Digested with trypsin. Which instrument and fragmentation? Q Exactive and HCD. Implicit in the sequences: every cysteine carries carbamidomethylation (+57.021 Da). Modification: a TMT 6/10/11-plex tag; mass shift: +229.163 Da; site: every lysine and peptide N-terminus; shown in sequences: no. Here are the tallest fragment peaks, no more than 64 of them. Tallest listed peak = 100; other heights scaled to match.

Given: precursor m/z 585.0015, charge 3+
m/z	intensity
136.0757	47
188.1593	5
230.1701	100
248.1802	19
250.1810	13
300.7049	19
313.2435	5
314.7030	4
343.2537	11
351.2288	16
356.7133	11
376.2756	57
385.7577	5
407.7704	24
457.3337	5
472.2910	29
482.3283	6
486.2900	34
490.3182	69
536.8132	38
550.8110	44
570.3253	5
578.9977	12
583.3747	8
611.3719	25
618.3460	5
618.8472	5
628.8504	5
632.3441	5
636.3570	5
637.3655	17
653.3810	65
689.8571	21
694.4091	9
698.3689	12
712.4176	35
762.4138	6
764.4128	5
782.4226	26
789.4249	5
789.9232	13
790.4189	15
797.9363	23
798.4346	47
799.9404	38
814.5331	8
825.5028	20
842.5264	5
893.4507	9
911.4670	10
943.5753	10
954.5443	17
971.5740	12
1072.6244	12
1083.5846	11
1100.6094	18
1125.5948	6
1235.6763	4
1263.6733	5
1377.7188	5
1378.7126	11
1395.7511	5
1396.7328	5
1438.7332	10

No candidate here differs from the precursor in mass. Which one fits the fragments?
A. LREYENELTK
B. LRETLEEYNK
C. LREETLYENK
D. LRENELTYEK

Chosen: B (LRETLEEYNK). For the b and y ions, the match counts are 6 for A, 17 for B, 12 for C and 6 for D.

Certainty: very strong
Explained peaks: 230.1701 is tag ion, 490.3182 is y2, 653.3810 is y3, 376.2756 is y1, 136.0757 is imm Y, 550.8110 is b7 2+, 712.4176 is b4-NH3, 486.2900 is b6 2+, 782.4226 is y4, 611.3719 is b3-NH3, 825.5028 is b5-NH3, 1100.6094 is b7, 954.5443 is b6-NH3, 250.1810 is b2 2+, 971.5740 is b6, 1072.6244 is a7, 578.9977 is precursor-H2O 3+, 356.7133 is b4-NH3 2+, 1083.5846 is b7-NH3, 343.2537 is b1, 911.4670 is y5, 943.5753 is a6, 893.4507 is y5-H2O, 814.5331 is a5, 482.3283 is b2-NH3, 1125.5948 is y7, 1377.7188 is b9, 764.4128 is y4-H2O, 1263.6733 is b8, 842.5264 is b5, 636.3570 is y3-NH3, 632.3441 is b8 2+, 314.7030 is b3 2+, 1235.6763 is a8